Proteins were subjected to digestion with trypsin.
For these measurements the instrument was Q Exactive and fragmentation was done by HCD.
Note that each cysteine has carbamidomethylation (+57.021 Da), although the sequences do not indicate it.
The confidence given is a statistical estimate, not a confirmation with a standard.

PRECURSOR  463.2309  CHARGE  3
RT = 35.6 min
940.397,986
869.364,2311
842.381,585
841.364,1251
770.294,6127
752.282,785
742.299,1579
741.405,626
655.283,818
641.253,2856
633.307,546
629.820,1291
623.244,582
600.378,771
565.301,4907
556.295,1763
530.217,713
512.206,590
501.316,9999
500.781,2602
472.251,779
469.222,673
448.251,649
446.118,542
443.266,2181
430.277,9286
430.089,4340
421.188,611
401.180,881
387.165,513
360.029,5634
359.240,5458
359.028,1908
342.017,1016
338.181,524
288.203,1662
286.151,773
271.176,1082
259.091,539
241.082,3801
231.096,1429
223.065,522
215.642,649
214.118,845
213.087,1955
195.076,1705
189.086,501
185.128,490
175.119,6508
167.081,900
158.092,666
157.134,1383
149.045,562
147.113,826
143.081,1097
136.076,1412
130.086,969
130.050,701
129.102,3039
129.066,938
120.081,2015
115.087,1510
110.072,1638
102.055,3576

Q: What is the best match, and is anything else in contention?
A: EEEDREVAAAIR
Chance of being right: 99%

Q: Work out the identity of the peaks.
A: 175.119 y1, 288.203 y2, 359.240 y3, 430.277 y4, 215.642 y4^2, 501.316 y5, 600.378 y6, 443.266 y8^2, 500.781 y9^2, 565.301 y10^2, 629.820 y11^2, 259.091 b2, 158.092 y1-NH3, 271.176 y2-NH3, 556.295 y10-H2O^2, 241.082 b2-H2O, 641.253 b5-H2O, 770.294 b6-H2O, 869.364 b7-H2O, 940.397 b8-H2O, 102.055 a1, 231.096 a2, 115.087 internal AA-CO, 143.081 internal AA, 157.134 internal AI-CO, 185.128 internal AI, 214.118 internal AAA, 286.151 internal RE, 401.180 internal EDR, 530.217 internal EEDR

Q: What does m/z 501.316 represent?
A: That's y5 at m/z 501.316, in other words the last 5 residues (AAAIR), charge 1+.

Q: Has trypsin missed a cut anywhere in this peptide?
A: 1 left uncut: after R5.

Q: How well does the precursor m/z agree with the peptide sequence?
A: Since the calculated m/z is 463.2319, the error works out to -2.2 ppm.